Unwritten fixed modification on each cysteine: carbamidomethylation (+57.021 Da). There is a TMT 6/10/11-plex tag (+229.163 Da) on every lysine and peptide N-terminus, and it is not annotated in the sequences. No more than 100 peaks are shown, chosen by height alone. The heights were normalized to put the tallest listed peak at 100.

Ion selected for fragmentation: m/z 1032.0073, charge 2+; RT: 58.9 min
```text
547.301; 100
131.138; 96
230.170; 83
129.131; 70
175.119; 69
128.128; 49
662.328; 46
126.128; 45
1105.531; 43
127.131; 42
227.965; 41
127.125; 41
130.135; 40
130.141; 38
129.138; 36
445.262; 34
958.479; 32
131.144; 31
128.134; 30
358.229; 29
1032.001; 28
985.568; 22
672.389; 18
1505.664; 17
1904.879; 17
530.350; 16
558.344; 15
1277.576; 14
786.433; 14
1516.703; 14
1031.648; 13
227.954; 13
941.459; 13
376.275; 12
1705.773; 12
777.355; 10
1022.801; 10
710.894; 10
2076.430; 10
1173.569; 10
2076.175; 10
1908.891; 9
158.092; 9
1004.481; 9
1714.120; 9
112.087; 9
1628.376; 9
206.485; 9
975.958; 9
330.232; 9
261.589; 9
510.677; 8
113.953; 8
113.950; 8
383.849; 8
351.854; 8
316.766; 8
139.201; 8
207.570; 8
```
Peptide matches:
  QSLNNGDTNLDDLCVR (99%)
Molecular formula: C80[13C]4H140N25[15N]O32S | Bonds covered: 12 of 15 | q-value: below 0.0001 | Observed mass: 2062.000 Da | Stretches of unproven order: G6-D7, L13-V15
Matched peaks: 112.09 is immonium R-NH3, 126.13 is tag reporter, 127.13 is tag reporter, 127.13 is tag reporter, 128.13 is tag reporter, 128.13 is tag reporter, 129.13 is tag reporter, 129.14 is tag reporter, 130.14 is tag reporter, 130.14 is tag reporter, 131.14 is tag reporter, 131.14 is tag reporter, 158.09 is y1-NH3, 175.12 is y1, 230.17 is cleaved tag, 330.23 is a1, 358.23 is b1, 445.26 is b2, 530.35 is a3, 547.30 is y4, 558.34 is b3, 662.33 is y5, 672.39 is b4, 777.36 is y6, 786.43 is b5, 941.46 is b7-NH3, 958.48 is b7, 1004.48 is y8, 1032.00 is parent++, 1105.53 is y9, 1173.57 is b9, 1277.58 is y11, 1505.66 is y13, 1516.70 is b12, 1705.77 is y15

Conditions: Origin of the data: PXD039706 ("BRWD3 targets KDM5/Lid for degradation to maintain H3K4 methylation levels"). The sample material stems from Drosophila melanogaster. Recorded for this sample: material: embryos; time: 18-24 h after egg laying; extract: anti-HA immunoprecipitation; mixed conditions: BRWD3-HA IP and Oregon-R control IP, 3 replicates each. The proteins had been digested by trypsin. Tandem mass spectra were obtained on Orbitrap Fusion by means of HCD fragmentation.